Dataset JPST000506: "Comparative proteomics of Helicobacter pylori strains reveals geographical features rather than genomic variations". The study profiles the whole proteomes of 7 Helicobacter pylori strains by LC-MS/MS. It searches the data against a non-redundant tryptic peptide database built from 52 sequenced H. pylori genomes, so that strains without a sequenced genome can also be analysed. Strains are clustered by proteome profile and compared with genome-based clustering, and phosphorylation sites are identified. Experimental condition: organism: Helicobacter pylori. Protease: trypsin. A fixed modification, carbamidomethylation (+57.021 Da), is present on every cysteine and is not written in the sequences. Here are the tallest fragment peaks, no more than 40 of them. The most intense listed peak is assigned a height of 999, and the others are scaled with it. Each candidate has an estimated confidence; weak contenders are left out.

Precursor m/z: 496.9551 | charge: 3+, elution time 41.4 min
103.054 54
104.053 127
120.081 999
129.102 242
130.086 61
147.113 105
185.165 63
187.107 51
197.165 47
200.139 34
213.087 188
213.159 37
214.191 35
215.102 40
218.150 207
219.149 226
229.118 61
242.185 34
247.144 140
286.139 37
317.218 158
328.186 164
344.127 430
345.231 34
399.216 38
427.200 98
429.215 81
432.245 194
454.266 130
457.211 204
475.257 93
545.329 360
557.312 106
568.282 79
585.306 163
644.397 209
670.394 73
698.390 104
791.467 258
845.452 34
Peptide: KIPDMIFVIDVAK 99%
Modifications: none
Monoisotopic mass: 1487.8422 Da
Intensity explained: 94%
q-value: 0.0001
Source protein: Small ribosomal subunit protein uS2 (rpsB, P56009)
Position in protein: 154-166
Peak assignments:
- 104.053: M immonium
- 120.081: F immonium
- 129.102: y1-H2O+
- 130.086: y1-NH3+
- 147.113: y1+
- 185.165: internal-VI-CO
- 187.107: internal-DV-CO
- 200.139: y2-H2O+
- 213.087: internal-PD
- 213.159: internal-VI
- 214.191: a2+
- 215.102: internal-DV
- 218.150: y2+
- 219.149: internal-FV-CO
- 229.118: internal-ID
- 242.185: b2+
- 247.144: internal-FV
- 286.139: internal-DVA
- 317.218: y3+
- 328.186: internal-VID
- 344.127: internal-PDM
- 432.245: y4+
- 454.266: b4+
- 457.211: internal-IPDM
- 475.257: internal-FVID
- 545.329: y5+
- 557.312: a5+
- 568.282: b5-NH3+
- 585.306: b5+
- 644.397: y6+
- 670.394: a6+
- 698.390: b6+
- 791.467: y7+
- 845.452: b7+